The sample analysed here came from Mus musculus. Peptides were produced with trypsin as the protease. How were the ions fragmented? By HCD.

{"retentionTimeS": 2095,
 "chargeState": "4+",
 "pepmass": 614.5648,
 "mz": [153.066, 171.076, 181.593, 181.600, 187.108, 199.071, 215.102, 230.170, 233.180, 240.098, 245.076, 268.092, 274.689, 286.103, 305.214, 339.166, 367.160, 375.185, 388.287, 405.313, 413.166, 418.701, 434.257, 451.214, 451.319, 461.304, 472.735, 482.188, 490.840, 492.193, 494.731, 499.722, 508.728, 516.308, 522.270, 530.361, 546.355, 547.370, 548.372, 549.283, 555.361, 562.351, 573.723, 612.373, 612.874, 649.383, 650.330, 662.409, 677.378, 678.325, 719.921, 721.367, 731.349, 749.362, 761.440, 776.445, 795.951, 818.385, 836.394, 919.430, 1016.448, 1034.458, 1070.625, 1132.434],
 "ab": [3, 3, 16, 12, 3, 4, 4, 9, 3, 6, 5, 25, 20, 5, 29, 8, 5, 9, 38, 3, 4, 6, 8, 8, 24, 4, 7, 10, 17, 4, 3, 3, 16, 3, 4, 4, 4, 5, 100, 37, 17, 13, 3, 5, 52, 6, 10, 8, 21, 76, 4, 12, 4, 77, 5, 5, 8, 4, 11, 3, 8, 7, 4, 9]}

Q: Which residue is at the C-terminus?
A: It is lysine (K).

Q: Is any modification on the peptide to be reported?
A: Yes, the following: a TMTpro tag on the N-terminus, phosphorylation on T6, a TMTpro tag on K11 and a TMTpro tag on K13.

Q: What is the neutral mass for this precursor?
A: Applying (m/z − 1.00728) × 4 yields 2454.230 Da.

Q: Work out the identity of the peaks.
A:
m/z 548.37: y2
m/z 749.36: b4
m/z 678.33: b3
m/z 612.87: y5^2
m/z 549.28: b2
m/z 305.21: whole tag
m/z 451.32: y1
m/z 677.38: int DEK[TMTpro]
m/z 274.69: y2^2
m/z 555.36: y4^2
m/z 490.84: y3^2
m/z 562.35: int EK[TMTpro]
m/z 721.37: a4
m/z 836.39: b5
m/z 650.33: a3
m/z 1132.43: b7
m/z 434.26: b1
m/z 662.41: y6^2
m/z 1034.46: b7-H3PO4
m/z 761.44: y8-H3PO4^2
m/z 245.08: int DE
m/z 776.45: int VDEK[TMTpro]
m/z 546.36: y4-H2O^2
m/z 530.36: y2-H2O
m/z 731.35: b4-H2O
m/z 215.10: int DV
m/z 719.92: y7^2
m/z 818.39: b5-H2O
m/z 187.11: int DV-CO
m/z 919.43: b6-H3PO4

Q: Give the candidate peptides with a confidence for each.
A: [TMTpro]-EDEAST[Phospho]DVDEK[TMTpro]PK[TMTpro] [98%]